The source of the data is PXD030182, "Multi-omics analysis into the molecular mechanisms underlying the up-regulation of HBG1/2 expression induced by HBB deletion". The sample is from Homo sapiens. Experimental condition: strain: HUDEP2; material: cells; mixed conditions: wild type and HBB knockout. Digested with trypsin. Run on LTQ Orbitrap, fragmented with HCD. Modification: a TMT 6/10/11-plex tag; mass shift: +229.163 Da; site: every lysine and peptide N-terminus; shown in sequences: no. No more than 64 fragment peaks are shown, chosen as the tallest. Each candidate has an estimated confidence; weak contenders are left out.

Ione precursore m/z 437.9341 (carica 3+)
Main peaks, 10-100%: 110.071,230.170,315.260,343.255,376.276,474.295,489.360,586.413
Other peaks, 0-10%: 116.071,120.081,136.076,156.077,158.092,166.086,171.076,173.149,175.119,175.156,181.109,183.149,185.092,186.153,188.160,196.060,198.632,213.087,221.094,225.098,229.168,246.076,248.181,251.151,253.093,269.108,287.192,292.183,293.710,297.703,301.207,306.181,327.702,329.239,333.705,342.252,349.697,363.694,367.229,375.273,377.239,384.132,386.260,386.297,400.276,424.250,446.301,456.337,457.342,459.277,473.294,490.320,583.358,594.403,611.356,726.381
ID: LMHDPLK
Confidence in the match: 0.99
Could also be: none
PTMs: only the fixed ones
Molecular formula: C54[13C]8H104N12[15N]2O14S
Monoisotopic mass: 1310.7786 Da
Mass error: +1.4 ppm
Intensity explained: 77%
Bond coverage: 6 of 6
Species: Homo sapiens
Residues the ladder does not order: none
Marked peaks: 110.071 = H immonium, 185.092 = internal DP-CO, 213.087 = internal DP, 225.098 = internal HD-CO, 230.170 = whole tag, 253.093 = internal HD, 269.108 = internal MH, 293.710 = y3(2+), 306.181 = b3(2+), 315.260 = a1, 343.255 = b1, 363.694 = b4(2+), 376.276 = y1, 384.132 = internal MHD, 446.301 = a2, 474.295 = b2, 489.360 = y2, 583.358 = a3, 586.413 = y3, 611.356 = b3, 726.381 = b4